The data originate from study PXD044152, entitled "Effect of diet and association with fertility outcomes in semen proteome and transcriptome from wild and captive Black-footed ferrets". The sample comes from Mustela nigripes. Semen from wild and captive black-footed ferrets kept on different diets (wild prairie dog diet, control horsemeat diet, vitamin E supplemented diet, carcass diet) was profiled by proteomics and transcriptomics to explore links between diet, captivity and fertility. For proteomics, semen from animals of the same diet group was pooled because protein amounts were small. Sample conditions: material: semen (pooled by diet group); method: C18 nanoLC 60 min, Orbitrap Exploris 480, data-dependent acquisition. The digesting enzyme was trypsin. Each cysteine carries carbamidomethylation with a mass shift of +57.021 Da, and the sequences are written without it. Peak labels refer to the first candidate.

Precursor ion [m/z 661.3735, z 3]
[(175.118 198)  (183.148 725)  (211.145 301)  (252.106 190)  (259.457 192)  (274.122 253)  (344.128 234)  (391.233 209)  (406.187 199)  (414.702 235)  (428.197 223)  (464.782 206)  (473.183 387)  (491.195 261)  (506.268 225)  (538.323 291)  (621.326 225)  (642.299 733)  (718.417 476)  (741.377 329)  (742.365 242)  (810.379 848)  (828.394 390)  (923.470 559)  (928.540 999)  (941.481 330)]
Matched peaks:
internal-IP-CO 183.15
internal-IP 211.15
b2 252.11
y3 391.23
b8-NH3(2+) 406.19
b8(2+) 414.70
y8(2+) 464.78
y4 506.27
internal-PIVLD 538.32
b6 642.30
y6 718.42
b7 741.38
b8-H2O 810.38
b8 828.39
b9-H2O 923.47
y8 928.54
b9 941.48
Ranked matches:
1. NHYGGIVSLIPIVLDLMK, 99%
Modifications: none
Theoretical neutral mass: 1981.1071 Da
Mass error: -4.2 ppm
Measured neutral mass: 1981.099 Da